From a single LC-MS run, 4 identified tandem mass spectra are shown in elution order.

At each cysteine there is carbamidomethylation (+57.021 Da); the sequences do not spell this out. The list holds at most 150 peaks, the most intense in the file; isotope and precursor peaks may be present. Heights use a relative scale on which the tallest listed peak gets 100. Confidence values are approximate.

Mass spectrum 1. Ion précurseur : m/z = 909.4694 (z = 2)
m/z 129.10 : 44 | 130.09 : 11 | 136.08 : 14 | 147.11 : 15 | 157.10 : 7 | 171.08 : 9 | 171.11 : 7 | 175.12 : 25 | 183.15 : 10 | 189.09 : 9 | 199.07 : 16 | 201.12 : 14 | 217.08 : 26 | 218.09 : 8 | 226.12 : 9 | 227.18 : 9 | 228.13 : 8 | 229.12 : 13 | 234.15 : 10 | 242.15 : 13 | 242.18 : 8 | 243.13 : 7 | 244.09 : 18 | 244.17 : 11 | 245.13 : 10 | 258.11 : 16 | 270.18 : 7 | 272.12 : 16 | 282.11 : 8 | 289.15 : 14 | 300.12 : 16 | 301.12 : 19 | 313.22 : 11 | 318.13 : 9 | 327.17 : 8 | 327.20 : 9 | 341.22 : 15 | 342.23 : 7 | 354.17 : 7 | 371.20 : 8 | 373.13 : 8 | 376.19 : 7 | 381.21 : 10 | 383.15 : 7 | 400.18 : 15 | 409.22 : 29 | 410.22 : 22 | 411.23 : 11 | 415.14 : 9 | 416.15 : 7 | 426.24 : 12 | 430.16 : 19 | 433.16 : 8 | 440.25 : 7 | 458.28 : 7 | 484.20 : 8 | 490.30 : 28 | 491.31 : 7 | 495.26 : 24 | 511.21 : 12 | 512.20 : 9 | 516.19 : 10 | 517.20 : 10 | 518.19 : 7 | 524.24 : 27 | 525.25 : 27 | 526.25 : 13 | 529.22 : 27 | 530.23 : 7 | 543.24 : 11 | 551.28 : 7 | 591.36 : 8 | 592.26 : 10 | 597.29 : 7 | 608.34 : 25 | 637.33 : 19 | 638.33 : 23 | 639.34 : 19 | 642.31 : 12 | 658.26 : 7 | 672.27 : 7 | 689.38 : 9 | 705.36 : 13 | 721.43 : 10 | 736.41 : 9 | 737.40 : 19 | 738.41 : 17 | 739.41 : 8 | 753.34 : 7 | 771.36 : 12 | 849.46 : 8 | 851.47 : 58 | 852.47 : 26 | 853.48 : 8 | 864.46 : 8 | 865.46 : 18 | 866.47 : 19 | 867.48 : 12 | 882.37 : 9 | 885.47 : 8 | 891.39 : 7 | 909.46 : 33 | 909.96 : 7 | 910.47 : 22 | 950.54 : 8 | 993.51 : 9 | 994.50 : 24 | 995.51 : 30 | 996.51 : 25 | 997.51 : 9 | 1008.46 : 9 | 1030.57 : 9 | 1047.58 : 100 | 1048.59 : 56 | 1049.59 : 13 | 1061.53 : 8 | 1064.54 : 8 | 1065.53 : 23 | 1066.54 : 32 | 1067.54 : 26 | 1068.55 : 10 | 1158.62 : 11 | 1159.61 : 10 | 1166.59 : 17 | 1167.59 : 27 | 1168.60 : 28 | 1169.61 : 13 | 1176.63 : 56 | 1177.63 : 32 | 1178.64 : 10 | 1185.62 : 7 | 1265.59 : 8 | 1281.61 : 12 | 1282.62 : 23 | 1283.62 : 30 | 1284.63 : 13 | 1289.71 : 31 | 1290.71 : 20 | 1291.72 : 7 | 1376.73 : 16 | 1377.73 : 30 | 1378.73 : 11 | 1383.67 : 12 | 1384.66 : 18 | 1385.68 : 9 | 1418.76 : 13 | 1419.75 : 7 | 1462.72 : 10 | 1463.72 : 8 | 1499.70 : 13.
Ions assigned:
* 129.10 = a2
* 130.09 = y1-NH3
* 147.11 = y1
* 157.10 = b2
* 234.15 = y2
* 272.12 = b3
* 301.12 = int GDQ
* 327.17 = int PTQ
* 341.22 = int ILN
* 342.23 = int ILN 13C
* 371.20 = int QEI
* 381.21 = y3
* 383.15 = b4-NH3
* 400.18 = b4
* 430.16 = int GDQE
* 440.25 = int PTQI
* 495.26 = y4
* 511.21 = b5-H2O
* 512.20 = b5-NH3
* 529.22 = b5
* 530.23 = b5 13C
* 608.34 = y5
* 642.31 = b6
* 721.43 = y6
* 753.34 = b7-H2O
* 771.36 = b7
* 909.46 = parent++
* 909.96 = parent++ 13C
* 950.54 = y8
* 1030.57 = y9-NH3
* 1047.58 = y9
* 1048.59 = y9 13C
* 1049.59 = y9 13C2
* 1158.62 = y10-H2O
* 1159.61 = y10-NH3
* 1176.63 = y10
* 1177.63 = y10 13C
* 1178.64 = y10 13C2
* 1289.71 = y11
* 1290.71 = y11 13C
* 1291.72 = y11 13C2
* 1418.76 = y12
* 1419.75 = y12 13C
Potential peptides:
* VGDQEIEPTQILNFSK [high]
Modified residues: none
Error: +2.0 ppm
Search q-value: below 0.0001

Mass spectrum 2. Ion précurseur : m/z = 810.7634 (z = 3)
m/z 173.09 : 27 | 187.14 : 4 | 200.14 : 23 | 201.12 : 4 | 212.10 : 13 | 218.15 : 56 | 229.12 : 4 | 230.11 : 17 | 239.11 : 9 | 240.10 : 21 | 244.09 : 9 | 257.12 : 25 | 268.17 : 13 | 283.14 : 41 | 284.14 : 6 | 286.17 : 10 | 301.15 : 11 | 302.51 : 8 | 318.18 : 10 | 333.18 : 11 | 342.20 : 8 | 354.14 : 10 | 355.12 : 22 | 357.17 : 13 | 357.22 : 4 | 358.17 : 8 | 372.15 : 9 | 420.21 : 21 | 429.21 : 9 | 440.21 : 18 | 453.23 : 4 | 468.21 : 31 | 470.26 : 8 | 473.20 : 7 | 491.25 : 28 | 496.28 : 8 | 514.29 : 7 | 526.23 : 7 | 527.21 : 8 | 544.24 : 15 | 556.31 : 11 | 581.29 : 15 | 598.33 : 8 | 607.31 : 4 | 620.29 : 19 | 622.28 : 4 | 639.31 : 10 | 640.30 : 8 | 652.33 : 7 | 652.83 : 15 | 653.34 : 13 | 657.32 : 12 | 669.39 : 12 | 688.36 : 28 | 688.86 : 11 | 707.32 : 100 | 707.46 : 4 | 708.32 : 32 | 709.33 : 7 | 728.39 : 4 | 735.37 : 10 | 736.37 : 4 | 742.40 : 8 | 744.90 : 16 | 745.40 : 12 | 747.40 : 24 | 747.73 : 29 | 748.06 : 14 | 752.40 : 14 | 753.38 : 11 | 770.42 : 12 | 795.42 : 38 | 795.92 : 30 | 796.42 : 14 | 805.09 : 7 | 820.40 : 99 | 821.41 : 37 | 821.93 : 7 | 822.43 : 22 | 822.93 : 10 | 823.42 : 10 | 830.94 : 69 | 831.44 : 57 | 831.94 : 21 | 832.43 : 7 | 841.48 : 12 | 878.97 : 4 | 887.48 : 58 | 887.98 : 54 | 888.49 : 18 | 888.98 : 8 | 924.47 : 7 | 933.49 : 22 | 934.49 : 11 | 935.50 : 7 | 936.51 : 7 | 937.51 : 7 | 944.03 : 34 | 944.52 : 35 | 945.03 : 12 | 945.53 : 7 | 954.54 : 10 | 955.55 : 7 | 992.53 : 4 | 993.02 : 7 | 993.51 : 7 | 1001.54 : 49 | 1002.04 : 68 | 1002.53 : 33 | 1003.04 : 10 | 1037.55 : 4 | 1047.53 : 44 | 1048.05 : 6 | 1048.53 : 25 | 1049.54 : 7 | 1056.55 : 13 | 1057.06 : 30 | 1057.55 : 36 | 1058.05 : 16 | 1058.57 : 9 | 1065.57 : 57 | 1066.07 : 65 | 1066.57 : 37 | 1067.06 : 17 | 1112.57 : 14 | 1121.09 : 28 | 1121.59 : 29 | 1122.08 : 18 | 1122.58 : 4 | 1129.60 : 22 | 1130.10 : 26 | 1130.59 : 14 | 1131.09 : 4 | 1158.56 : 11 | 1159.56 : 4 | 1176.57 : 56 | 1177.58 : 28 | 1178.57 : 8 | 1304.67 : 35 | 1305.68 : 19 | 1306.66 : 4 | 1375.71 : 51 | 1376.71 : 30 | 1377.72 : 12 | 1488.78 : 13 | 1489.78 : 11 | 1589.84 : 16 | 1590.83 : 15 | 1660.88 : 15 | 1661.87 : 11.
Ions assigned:
* 173.09 = b2
* 200.14 = y2-H2O
* 201.12 = y2-NH3
* 212.10 = int TQ-H2O
* 218.15 = y2
* 229.12 = int DL
* 230.11 = int TQ
* 244.09 = int QD
* 257.12 = int QQ
* 268.17 = int LAT-H2O
* 283.14 = b3-H2O
* 284.14 = b3-H2O 13C
* 286.17 = int LAT
* 301.15 = b3
* 333.18 = y3
* 342.20 = int DLL
* 357.17 = int QDL
* 358.17 = int TQQ
* 372.15 = int QQD
* 420.21 = y4
* 429.21 = b4
* 470.26 = int QDLL
* 473.20 = int TQQD
* 491.25 = y5
* 526.23 = b5-H2O
* 527.21 = b5-NH3
* 544.24 = b5
* 620.29 = y6
* 639.31 = b6-H2O
* 640.30 = b6-NH3
* 652.83 = y12++
* 653.34 = y12++ 13C
* 657.32 = b6
* 688.36 = y13++
* 688.86 = y13++ 13C
* 707.32 = y7
* 708.32 = y7 13C
* 709.33 = y7 13C2
* 744.90 = y14++
* 745.40 = y14++ 13C
* 752.40 = b7-H2O
* 795.42 = y15++
* 795.92 = y15++ 13C
* 796.42 = y15++ 13C2
* 805.09 = parent-NH3+++
* 820.40 = y8
* 821.41 = y8 13C
* 821.93 = y16-H2O++
* 822.43 = y16-NH3++
* 822.93 = y16-NH3++ 13C
* 823.42 = y16-NH3++ 13C2
* 830.94 = y16++
* 831.44 = y16++ 13C
* 831.94 = y16++ 13C2
* 878.97 = y17-NH3++
* 887.48 = y17++
* 887.98 = y17++ 13C
* 888.49 = y17++ 13C2
* 888.98 = y17++ 13C3
* 924.47 = b9-H2O
* 933.49 = y9
* 934.49 = y9 13C
* 944.03 = y18++
* 944.52 = y18++ 13C
* 945.03 = y18++ 13C2
* 945.53 = y18++ 13C3
* 992.53 = y19-H2O++
* 993.02 = y19-NH3++
* 1001.54 = y19++
* 1002.04 = y19++ 13C
* 1002.53 = y19++ 13C2
* 1003.04 = y19++ 13C3
* 1047.53 = y10
* 1048.53 = y10 13C
* 1049.54 = y10 13C2
* 1056.55 = y20-H2O++
* 1057.06 = y20-NH3++
* 1057.55 = y20-NH3++ 13C
* 1058.05 = y20-NH3++ 13C2
* 1065.57 = y20++
* 1066.07 = y20++ 13C
* 1066.57 = y20++ 13C2
* 1067.06 = y20++ 13C3
* 1121.09 = y21-NH3++
* 1121.59 = y21-NH3++ 13C
* 1129.60 = y21++
* 1130.10 = y21++ 13C
* 1130.59 = y21++ 13C2
* 1131.09 = y21++ 13C3
* 1158.56 = y11-H2O
* 1159.56 = y11-H2O 13C
* 1176.57 = y11
* 1177.58 = y11 13C
* 1178.57 = y11 13C2
* 1304.67 = y12
* 1305.68 = y12 13C
* 1375.71 = y13
* 1376.71 = y13 13C
* 1377.72 = y13 13C2
* 1488.78 = y14
* 1489.78 = y14 13C
* 1589.84 = y15
* 1590.83 = y15 13C
* 1660.88 = y16
* 1661.87 = y16 13C
Potential peptides:
* ATQQDLLATIAKENIISEASDAK [high]
Modified residues: none
Error: +1.4 ppm
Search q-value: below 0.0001

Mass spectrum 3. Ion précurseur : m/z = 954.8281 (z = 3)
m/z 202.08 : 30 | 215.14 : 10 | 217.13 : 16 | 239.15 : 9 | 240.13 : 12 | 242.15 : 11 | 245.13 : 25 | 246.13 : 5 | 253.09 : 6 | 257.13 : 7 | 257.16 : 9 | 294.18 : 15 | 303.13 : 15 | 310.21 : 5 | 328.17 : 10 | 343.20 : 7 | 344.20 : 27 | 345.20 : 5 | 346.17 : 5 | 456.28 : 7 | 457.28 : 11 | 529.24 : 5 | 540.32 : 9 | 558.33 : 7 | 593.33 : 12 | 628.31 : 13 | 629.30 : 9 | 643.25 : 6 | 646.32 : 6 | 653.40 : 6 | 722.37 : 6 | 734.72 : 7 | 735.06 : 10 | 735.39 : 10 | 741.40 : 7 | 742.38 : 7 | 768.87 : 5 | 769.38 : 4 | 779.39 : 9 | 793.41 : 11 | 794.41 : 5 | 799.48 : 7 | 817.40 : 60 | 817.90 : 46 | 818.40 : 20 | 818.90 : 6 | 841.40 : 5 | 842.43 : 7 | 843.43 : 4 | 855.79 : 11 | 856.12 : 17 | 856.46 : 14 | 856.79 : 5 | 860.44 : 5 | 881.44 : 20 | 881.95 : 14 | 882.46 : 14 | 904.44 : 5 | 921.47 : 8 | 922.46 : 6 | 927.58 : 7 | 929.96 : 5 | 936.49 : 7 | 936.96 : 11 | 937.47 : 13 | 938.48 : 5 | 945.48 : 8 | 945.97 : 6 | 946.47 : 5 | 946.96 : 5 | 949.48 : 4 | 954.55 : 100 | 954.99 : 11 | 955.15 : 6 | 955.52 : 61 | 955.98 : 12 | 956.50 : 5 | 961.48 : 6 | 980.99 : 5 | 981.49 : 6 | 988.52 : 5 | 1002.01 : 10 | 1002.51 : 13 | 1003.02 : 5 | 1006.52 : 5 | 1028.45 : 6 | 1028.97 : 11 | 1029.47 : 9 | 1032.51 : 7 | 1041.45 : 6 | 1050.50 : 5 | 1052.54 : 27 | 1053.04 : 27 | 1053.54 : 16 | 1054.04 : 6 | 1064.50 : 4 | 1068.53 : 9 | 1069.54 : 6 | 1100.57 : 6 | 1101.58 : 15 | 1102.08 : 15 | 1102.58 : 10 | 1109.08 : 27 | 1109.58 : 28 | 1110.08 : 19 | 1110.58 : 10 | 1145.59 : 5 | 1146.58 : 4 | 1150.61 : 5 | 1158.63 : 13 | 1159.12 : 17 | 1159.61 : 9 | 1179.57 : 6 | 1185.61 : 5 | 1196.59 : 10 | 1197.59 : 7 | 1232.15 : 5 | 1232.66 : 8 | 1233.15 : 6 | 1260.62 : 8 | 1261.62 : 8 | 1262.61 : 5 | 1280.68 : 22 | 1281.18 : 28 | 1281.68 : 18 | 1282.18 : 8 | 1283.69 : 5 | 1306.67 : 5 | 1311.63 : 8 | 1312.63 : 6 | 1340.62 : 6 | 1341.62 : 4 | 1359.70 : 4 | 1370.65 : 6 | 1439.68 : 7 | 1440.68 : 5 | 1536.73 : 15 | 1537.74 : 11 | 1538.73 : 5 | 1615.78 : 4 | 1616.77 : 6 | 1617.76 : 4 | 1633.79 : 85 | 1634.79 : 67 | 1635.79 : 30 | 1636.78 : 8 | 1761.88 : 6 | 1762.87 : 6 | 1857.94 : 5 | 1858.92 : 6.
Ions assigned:
* 202.08 = b2
* 215.14 = int LT
* 217.13 = int PF-CO
* 242.15 = int LQ
* 245.13 = int PF
* 246.13 = int PF 13C
* 257.16 = int QK
* 294.18 = y2
* 303.13 = b3
* 328.17 = int TPF-H2O
* 343.20 = int TLQ
* 344.20 = int PFV
* 345.20 = int PFV 13C
* 346.17 = int TPF
* 456.28 = int LTLQ
* 457.28 = int PFVL
* 529.24 = b5-H2O
* 558.33 = int PFVLT
* 593.33 = y5
* 628.31 = b6-H2O
* 646.32 = b6
* 722.37 = y6
* 741.40 = b7-H2O
* 742.38 = b7-NH3
* 768.87 = y14++
* 793.41 = y7
* 794.41 = y7 13C
* 817.40 = y15++
* 817.90 = y15++ 13C
* 818.40 = y15++ 13C2
* 818.90 = y15++ 13C3
* 881.44 = y16++
* 881.95 = y16++ 13C
* 882.46 = y16++ 13C2
* 904.44 = y8-NH3
* 921.47 = y8
* 922.46 = y8 13C
* 936.96 = y17-NH3++
* 937.47 = y17-NH3++ 13C
* 945.48 = y17++
* 1002.01 = y18++
* 1002.51 = y18++ 13C
* 1003.02 = y18++ 13C2
* 1052.54 = y19++
* 1053.04 = y19++ 13C
* 1053.54 = y19++ 13C2
* 1054.04 = y19++ 13C3
* 1068.53 = y9
* 1069.54 = y9 13C
* 1100.57 = y20-NH3++
* 1109.08 = y20++
* 1109.58 = y20++ 13C
* 1110.08 = y20++ 13C2
* 1110.58 = y20++ 13C3
* 1179.57 = y10-NH3
* 1196.59 = y10
* 1197.59 = y10 13C
* 1232.15 = y22++
* 1232.66 = y22++ 13C
* 1233.15 = y22++ 13C2
* 1280.68 = y23++
* 1281.18 = y23++ 13C
* 1281.68 = y23++ 13C2
* 1282.18 = y23++ 13C3
* 1311.63 = y11
* 1312.63 = y11 13C
* 1439.68 = y13
* 1440.68 = y13 13C
* 1536.73 = y14
* 1537.74 = y14 13C
* 1538.73 = y14 13C2
* 1615.78 = y15-H2O
* 1616.77 = y15-NH3
* 1617.76 = y15-NH3 13C
* 1633.79 = y15
* 1634.79 = y15 13C
* 1635.79 = y15 13C2
* 1636.78 = y15 13C3
* 1761.88 = y16
* 1762.87 = y16 13C
Potential peptides:
* SNTPFVLTLQKPPGADQFQAEGLEFK [high]
Modified residues: none
Error: +0.9 ppm
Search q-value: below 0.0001

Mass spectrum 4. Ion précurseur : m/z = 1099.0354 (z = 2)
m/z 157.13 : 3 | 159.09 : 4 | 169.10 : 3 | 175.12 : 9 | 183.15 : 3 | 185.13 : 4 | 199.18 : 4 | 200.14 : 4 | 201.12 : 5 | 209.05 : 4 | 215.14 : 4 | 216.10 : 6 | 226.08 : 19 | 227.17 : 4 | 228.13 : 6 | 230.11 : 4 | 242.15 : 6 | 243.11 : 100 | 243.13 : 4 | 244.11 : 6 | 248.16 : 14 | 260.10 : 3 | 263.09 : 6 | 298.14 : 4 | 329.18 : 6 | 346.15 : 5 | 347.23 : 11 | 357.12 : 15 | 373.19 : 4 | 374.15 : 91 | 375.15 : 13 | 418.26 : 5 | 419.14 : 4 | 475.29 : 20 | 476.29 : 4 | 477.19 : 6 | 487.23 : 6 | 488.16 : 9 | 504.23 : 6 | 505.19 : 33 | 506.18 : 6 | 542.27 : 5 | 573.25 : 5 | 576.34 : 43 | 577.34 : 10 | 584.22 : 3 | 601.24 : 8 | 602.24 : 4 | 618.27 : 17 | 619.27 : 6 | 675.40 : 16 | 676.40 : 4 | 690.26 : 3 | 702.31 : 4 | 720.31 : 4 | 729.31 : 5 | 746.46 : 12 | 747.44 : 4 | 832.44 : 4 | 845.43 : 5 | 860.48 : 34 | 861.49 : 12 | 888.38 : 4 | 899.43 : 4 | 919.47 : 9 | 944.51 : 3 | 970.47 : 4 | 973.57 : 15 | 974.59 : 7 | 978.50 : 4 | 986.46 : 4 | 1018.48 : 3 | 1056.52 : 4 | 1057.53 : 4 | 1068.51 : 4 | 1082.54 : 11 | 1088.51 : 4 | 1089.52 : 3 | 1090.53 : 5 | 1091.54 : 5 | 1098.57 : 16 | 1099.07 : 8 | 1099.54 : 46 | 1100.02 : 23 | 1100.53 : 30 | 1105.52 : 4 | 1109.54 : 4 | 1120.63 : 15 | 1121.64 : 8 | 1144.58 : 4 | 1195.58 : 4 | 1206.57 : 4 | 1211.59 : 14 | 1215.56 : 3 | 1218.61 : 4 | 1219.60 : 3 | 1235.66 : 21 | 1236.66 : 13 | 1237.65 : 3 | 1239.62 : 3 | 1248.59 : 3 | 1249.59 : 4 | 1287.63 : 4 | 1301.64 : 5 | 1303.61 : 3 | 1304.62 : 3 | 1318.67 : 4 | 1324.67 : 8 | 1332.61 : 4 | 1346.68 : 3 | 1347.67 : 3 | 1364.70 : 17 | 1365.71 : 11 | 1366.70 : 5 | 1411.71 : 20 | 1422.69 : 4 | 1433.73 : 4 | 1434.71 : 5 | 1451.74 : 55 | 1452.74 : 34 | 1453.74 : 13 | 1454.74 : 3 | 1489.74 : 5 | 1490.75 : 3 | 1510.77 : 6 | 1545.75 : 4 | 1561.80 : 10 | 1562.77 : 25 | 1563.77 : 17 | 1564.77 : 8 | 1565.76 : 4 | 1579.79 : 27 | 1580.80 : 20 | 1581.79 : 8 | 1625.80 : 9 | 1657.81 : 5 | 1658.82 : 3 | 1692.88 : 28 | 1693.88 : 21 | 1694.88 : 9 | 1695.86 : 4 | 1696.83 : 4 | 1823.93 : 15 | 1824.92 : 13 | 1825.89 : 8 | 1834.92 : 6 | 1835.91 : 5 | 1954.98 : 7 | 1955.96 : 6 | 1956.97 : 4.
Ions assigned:
* 200.14 = int IN-CO
* 201.12 = int VT
* 216.10 = int QS
* 226.08 = b2-NH3
* 228.13 = int IN
* 230.11 = int TGA
* 242.15 = int LQ
* 243.11 = b2
* 244.11 = b2 13C
* 248.16 = y2
* 260.10 = int QM
* 263.09 = int MM
* 329.18 = int LQS
* 346.15 = a3
* 347.23 = y3
* 357.12 = b3-NH3
* 373.19 = int MLQ
* 374.15 = b3
* 375.15 = b3 13C
* 418.26 = y4
* 475.29 = y5
* 476.29 = y5 13C
* 477.19 = a4
* 488.16 = b4-NH3
* 504.23 = int QMML
* 505.19 = b4
* 576.34 = y6
* 577.34 = y6 13C
* 601.24 = b5-NH3
* 602.24 = b5-NH3 13C
* 618.27 = b5
* 619.27 = b5 13C
* 675.40 = y7
* 729.31 = b6-NH3
* 860.48 = y9
* 861.49 = y9 13C
* 973.57 = y10
* 1090.53 = parent-NH3++
* 1120.63 = y11
* 1121.64 = y11 13C
* 1235.66 = y12
* 1236.66 = y12 13C
* 1346.68 = y13-H2O
* 1347.67 = y13-NH3
* 1364.70 = y13
* 1365.71 = y13 13C
* 1366.70 = y13 13C2
* 1433.73 = y14-H2O
* 1434.71 = y14-NH3
* 1451.74 = y14
* 1452.74 = y14 13C
* 1453.74 = y14 13C2
* 1454.74 = y14 13C3
* 1561.80 = y15-H2O
* 1562.77 = y15-NH3
* 1563.77 = y15-NH3 13C
* 1564.77 = y15-NH3 13C2
* 1565.76 = y15-NH3 13C3
* 1579.79 = y15
* 1580.80 = y15 13C
* 1581.79 = y15 13C2
* 1692.88 = y16
* 1693.88 = y16 13C
* 1694.88 = y16 13C2
* 1823.93 = y17
* 1954.98 = y18
Potential peptides:
* NQMMLQSEDFINAVTGAVTK [high]
Modified residues: none
Error: +0.3 ppm
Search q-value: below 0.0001

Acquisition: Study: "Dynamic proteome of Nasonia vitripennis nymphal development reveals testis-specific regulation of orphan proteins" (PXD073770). Source organism: Nasonia vitripennis. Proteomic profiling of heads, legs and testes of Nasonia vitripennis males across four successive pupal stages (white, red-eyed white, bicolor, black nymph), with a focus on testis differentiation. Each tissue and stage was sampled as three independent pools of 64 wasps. The sample was digested using trypsin. What were the spectra measured on? Q Exactive HF.